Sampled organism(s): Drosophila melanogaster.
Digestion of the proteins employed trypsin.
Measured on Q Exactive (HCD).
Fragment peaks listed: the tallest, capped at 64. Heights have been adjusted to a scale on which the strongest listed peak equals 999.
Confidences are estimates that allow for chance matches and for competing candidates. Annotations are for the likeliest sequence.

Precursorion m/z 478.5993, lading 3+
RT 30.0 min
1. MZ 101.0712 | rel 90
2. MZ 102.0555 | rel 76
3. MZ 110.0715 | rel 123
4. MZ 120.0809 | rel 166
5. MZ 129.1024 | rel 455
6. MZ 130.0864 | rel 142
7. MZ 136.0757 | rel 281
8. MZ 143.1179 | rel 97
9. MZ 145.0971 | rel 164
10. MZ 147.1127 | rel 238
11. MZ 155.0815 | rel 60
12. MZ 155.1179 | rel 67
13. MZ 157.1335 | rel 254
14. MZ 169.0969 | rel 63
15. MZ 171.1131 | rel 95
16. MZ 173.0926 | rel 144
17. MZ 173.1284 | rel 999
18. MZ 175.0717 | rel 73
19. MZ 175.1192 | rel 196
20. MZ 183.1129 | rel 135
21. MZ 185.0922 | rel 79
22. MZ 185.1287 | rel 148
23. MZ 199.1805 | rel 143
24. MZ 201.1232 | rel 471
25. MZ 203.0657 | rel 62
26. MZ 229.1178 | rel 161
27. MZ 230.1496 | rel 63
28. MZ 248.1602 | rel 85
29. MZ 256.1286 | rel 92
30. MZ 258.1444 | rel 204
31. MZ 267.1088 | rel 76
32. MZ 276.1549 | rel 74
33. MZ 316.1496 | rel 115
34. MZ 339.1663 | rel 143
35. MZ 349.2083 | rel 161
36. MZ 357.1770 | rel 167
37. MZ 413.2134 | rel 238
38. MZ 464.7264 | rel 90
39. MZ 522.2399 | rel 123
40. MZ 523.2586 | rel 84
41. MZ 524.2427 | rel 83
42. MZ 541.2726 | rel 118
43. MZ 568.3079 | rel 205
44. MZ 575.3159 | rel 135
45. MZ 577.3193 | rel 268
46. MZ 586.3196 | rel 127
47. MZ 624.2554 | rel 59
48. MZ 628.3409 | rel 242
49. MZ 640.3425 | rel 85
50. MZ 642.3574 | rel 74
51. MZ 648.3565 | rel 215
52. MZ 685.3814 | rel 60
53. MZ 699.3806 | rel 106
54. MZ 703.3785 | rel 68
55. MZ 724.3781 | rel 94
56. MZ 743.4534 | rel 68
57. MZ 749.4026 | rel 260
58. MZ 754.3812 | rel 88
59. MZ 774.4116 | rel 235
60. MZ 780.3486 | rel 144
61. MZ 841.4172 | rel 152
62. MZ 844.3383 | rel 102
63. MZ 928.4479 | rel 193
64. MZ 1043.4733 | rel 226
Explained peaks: 147.11 y1, 248.16 y2, 349.21 y3, 577.32 y5, 648.36 y6, 749.40 y7, 230.15 b2, 586.32 b6, 685.38 b7, 129.10 y1-H2O, 130.09 y1-NH3, 568.31 b6-H2O, 102.06 Imm-E
First choice: KTPSATVTAVETTK
Match probability: 0.99
Chemical formula: C61H108N16O23
Monoisotopic mass: 1432.7773 Da
Backbone bonds with an ion: 8 of 13
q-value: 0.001
Stretches of unproven order: K1-T2, P3-T6, V10-E11